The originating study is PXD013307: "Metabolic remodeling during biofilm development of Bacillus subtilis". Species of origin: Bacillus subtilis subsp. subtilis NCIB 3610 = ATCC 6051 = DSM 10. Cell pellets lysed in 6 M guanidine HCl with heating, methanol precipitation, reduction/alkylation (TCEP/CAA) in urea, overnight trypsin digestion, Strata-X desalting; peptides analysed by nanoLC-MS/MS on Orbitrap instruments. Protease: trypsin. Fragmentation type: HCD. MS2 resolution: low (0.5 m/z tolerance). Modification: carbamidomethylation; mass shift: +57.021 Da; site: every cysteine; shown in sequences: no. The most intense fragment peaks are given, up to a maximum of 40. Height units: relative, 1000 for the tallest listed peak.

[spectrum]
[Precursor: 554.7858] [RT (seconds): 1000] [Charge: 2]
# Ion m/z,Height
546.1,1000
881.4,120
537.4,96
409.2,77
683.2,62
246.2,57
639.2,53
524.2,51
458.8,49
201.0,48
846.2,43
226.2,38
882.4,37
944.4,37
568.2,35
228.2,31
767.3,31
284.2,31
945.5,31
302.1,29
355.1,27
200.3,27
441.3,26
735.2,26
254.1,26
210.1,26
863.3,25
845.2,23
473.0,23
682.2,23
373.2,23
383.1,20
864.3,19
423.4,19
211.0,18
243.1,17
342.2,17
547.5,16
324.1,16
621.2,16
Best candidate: QVNKDDYVK
Chance of being right: 0.99
Other candidates: none close
Modified residues: none | Molecular formula: C48H77N13O17 | Calculated monoisotopic mass: 1107.5560 Da | Bonds covered: 6 of 8 | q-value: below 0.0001 | From protein: Bifunctional protein GlmU (glmU, P14192) | Precursor neutral mass: 1107.557 Da | Residues the ladder does not order: Q1-V2, V8-K9
Marked peaks:
210.1 b2-H2O
246.2 y2
324.1 b3-H2O
342.2 b3
409.2 y3
441.3 y7(2+)
524.2 y4
546.1 precursor-H2O(2+)
568.2 b5-NH3
621.2 y5-H2O
639.2 y5
682.2 b6-H2O
683.2 b6-NH3
767.3 y6
881.4 y7
882.4 y7 13C
944.4 b8-H2O